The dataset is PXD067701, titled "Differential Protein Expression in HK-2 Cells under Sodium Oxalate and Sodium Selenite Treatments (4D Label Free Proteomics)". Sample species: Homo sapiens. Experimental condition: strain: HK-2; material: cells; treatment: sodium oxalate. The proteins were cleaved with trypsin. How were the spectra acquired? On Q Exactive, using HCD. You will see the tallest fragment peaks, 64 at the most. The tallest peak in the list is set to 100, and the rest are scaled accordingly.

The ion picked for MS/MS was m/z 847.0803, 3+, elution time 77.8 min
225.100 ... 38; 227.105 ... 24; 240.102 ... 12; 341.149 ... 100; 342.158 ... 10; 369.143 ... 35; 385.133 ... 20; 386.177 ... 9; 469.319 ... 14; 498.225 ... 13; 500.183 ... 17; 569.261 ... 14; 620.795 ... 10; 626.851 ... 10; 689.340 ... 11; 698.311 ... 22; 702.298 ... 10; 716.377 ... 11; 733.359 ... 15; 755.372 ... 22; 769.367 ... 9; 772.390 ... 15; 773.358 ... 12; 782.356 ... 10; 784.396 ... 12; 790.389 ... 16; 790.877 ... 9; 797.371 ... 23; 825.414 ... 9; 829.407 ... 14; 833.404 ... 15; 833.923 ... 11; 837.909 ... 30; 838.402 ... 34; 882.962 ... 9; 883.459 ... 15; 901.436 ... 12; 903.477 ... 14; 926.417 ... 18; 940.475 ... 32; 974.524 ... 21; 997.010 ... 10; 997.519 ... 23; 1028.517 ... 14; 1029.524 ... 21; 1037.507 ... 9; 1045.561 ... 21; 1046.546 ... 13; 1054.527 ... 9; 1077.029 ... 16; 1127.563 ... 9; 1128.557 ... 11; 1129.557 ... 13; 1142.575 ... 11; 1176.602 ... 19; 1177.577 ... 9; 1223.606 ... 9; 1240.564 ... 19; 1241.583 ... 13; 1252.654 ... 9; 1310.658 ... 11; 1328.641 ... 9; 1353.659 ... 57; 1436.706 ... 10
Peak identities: y7 (772.39); y8 +E (901.44); y10 +IQ (1142.58); y11 +W (1328.64); y12 2+ +H (733.36); y15 2+ +VVT (882.96); y16 2+ +D (940.48); y17 2+ +L (997.01); y18 2+ +C[Carbamidomethyl] (1077.03); y7-NH3 (755.37); y11-H2O (1310.66); b3-H2O (369.14); y15 2+ iso1 (883.46)
Top hit: EEQC[Carbamidomethyl]LDVVTHWIQEGEEGRPK
Chance of being right: 90%
Elemental formula: C108H167N31O38S
Calculated monoisotopic mass: 2538.1809 Da
Error: +15.0 ppm
Matched intensity: 19%
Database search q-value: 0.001
Protein match: Urokinase plasminogen activator surface receptor (PLAUR, Q03405)
Location: 141-161
Neutral mass: 2538.219 Da
Termini: one end was not made by the enzyme
Stretches of unproven order: E1-Q3, V7-T9, I12-Q13, G15-K21